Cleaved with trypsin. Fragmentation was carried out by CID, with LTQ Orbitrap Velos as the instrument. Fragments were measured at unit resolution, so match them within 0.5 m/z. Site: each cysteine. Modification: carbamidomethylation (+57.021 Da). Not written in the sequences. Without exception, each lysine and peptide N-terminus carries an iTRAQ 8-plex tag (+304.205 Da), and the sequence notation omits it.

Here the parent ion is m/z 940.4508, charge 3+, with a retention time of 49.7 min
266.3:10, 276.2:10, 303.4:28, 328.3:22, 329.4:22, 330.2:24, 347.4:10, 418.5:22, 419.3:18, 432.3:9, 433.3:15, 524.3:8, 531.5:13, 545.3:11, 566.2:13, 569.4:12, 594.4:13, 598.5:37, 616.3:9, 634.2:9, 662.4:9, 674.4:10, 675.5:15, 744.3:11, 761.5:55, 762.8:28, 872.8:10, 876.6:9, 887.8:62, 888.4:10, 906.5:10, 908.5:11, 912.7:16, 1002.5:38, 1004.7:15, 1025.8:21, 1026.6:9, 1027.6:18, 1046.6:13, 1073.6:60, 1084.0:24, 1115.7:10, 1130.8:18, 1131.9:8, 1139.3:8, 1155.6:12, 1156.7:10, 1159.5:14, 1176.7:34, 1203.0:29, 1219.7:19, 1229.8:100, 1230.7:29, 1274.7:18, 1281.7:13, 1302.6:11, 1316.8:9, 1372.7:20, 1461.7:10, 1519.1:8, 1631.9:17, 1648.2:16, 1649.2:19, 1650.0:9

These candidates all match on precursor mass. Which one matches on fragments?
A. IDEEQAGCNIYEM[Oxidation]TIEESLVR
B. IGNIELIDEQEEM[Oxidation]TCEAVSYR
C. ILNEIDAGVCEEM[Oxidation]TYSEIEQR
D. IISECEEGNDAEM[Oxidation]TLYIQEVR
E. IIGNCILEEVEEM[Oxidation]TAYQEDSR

C; ILNEIDAGVCEEM[Oxidation]TYSEIEQR. Matches (b and y ions) = 2 for A, 4 for B, 15 for C, 3 for D and 3 for E.

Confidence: 99%
Fragment matches: 303.4 y2, 418.5 b1, 432.3 y3, 531.5 b2, 545.3 y4, 674.4 y5, 761.5 y6, 887.8 b5, 906.5 y7-H2O, 1002.5 b6, 1025.8 y8, 1026.6 y8 M+1, 1073.6 b16++ or b7, 1130.8 b8, 1131.9 b8 M+1, 1155.6 y9-NH3, 1156.7 y9-NH3 M+1, 1229.8 b9, 1230.7 b9 M+1, 1519.1 b11